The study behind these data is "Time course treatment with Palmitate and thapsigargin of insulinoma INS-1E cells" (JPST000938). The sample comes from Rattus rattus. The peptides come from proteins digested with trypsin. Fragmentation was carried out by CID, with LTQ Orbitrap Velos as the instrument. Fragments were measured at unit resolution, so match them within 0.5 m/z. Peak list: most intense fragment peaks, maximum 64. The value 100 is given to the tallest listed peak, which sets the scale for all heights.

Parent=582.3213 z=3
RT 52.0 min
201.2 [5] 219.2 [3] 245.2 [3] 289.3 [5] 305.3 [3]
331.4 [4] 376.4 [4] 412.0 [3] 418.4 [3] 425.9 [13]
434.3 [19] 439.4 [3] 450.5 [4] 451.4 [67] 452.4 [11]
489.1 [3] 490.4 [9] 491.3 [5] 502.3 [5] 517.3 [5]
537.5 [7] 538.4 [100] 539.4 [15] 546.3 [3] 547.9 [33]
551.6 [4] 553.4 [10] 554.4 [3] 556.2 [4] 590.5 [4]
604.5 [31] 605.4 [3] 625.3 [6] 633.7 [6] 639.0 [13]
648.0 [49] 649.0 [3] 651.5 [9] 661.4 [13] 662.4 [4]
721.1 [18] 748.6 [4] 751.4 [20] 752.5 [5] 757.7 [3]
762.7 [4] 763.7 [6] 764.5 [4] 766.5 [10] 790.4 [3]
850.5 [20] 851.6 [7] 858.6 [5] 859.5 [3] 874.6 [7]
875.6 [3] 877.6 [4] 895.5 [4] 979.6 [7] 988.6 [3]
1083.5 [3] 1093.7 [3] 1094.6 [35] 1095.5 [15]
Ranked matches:
- [iTRAQ8plex]-EGPYVEDLSK[iTRAQ8plex], confident, 99%
Molecular formula: C64[13C]14H125N17[15N]2O25
Monoisotopic mass: 1743.9504 Da
Precursor error: -4.8 ppm
Explained intensity: 73%
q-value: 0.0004
Residues whose order the peaks leave open: G2-Y4
Annotated peaks: b5(2+) at 425.9 | b1 at 434.3 | y1 at 451.4 | y1 13C at 452.4 | b6(2+) at 490.4 | y2 at 538.4 | y2 13C at 539.4 | b7(2+) at 547.9 | b8(2+) at 604.5 | b9-H2O(2+) at 639.0 | b9(2+) at 648.0 | y3 at 651.5 | y4-H2O at 748.6 | b4 at 751.4 | b4 13C at 752.5 | y4 at 766.5 | b5 at 850.5 | b5 13C at 851.6 | y5-H2O at 877.6 | y5 at 895.5 | b6 at 979.6 | b7 at 1094.6 | b7 13C at 1095.5